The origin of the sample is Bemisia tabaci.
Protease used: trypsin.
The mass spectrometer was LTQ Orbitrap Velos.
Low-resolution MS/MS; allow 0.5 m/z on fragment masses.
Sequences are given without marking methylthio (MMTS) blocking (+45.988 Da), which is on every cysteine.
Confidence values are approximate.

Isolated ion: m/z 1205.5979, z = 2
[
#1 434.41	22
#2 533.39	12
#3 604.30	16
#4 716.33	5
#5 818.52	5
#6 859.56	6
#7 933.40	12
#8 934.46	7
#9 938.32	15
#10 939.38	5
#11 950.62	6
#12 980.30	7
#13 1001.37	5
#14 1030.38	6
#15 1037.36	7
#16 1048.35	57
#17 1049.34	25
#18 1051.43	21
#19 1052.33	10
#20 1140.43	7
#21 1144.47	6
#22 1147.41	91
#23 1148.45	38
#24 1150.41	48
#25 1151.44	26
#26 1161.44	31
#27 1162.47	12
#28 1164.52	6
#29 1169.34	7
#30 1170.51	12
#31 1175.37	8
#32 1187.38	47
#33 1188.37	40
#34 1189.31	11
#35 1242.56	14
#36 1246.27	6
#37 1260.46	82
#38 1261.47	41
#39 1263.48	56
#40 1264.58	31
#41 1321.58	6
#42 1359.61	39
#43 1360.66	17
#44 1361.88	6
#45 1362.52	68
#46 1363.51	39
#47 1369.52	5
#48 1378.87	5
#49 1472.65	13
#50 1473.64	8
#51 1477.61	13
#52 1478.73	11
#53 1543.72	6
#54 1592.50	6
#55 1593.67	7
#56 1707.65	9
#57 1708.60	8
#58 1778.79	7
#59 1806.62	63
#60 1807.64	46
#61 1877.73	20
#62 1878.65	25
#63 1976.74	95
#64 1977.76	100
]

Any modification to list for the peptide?
No, none to report.

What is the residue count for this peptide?
It has 23 residues.

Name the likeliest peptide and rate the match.
1) AELACVYAALVLVDDDVAVTGEK - 0.99

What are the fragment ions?
y6 at 604.30; y9 +DDV at 933.40; y10 +D at 1048.35; y11 +V at 1147.41; y12 +L at 1260.46; y13 +V at 1359.61; y14 +L at 1472.65; y15 +A at 1543.72; y22++ at 1170.51; b9 at 938.32; b10 +L at 1051.43; b11 +V at 1150.41; b12 +L at 1263.48; b13 +V at 1362.52; b14 +D at 1477.61; b15 +D at 1592.50; b16 +D at 1707.65; b17 +V at 1806.62; b18 +A at 1877.73; b19 +V at 1976.74; y10-H2O at 1030.38; y12-H2O at 1242.56; a17 at 1778.79; y9 iso1 at 934.46; b9 iso1 at 939.38; y10 iso1 at 1049.34; b10 iso1 at 1052.33; y11 iso1 at 1148.45; b11 iso1 at 1151.44; y12 iso1 at 1261.47; b12 iso1 at 1264.58; y13 iso1 at 1360.66; b13 iso1 at 1363.51; y14 iso1 at 1473.64; b14 iso1 at 1478.73; b15 iso1 at 1593.67; b16 iso1 at 1708.60; b17 iso1 at 1807.64; b18 iso1 at 1878.65; b19 iso1 at 1977.76

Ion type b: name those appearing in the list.
b9, b10, b11, b12, b13, b14, b15, b16, b17, b18 and b19.

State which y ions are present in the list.
y6, y9, y10, y11, y12, y13, y14, y15 and y22.

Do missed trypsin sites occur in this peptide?
None present.

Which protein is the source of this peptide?
Large ribosomal subunit protein P1 (BEMITA_LOCUS6586, A0A9P0C8H0), residues 6 to 28.